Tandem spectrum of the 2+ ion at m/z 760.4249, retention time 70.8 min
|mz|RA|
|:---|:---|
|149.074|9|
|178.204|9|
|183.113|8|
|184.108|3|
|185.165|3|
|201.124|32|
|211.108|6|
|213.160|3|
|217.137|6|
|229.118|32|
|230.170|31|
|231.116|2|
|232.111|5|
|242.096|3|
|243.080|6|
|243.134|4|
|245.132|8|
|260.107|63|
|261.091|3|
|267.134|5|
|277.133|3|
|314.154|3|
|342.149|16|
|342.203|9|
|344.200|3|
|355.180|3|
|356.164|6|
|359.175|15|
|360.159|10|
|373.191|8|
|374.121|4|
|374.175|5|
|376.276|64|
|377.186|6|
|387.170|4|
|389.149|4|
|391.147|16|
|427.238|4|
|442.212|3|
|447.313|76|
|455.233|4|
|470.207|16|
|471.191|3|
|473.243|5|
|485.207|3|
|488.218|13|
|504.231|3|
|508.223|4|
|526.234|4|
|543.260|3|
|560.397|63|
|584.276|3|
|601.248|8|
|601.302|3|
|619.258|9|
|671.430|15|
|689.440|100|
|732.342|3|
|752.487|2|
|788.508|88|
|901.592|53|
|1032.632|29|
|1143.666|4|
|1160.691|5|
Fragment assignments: 376.276 -> y1 +K(tmt), 447.313 -> y2 +A, 560.397 -> y3 +L, 689.440 -> y4 +E, 788.508 -> y5 +V, 901.592 -> y6 +L, 1032.632 -> y7 +M, 1160.691 -> y8 +Q, 229.118 -> b2 +EV, 360.159 -> b3 +M, 488.218 -> b4 +Q, 619.258 -> b5 +M, 732.342 -> b6 +L, 671.430 -> y4-H2O, 1143.666 -> y8-NH3, 211.108 -> b2-H2O, 342.149 -> b3-H2O, 470.207 -> b4-H2O, 471.191 -> b4-NH3, 601.248 -> b5-H2O, 201.124 -> a2, 185.165 -> int(LV-CO), 213.160 -> int(LV), 217.137 -> int(ML-CO), 231.116 -> int(VM), 232.111 -> int(MQ-CO), 243.134 -> int(EL), 245.132 -> int(ML), 260.107 -> int(MQ), 342.203 -> int(LVE), 344.200 -> int(MLV), 359.175 -> int(VMQ), 373.191 -> int(QML), 391.147 -> int(MQM), 473.243 -> int(MLVE), 504.231 -> int(MQML), 230.170 -> cleaved tag
Plausible peptides:
1. EVMQMLVELAK(tmt)	0.99
Calculated mass: 1518.8353 Da
Intensity explained: 88%
Bonds covered: 9 of 10
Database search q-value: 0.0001
Observed mass: 1518.835 Da
Residues the ladder does not order: E1-V2

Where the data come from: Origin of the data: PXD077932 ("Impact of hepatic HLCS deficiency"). Sample: Mus musculus. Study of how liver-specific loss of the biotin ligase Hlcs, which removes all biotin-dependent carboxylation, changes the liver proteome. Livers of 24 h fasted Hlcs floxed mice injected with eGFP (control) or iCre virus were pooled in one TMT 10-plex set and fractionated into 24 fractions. The sample: run type: fraction series; material: liver; genotype: Hlcs floxed; time: 24 h fasted; tmt mix: eGFP-injected control and iCre-injected Hlcs liver knockout; fraction: 4. The proteins had been digested by trypsin. Spectra were acquired by HCD fragmentation; the instrument was Orbitrap Fusion Lumos.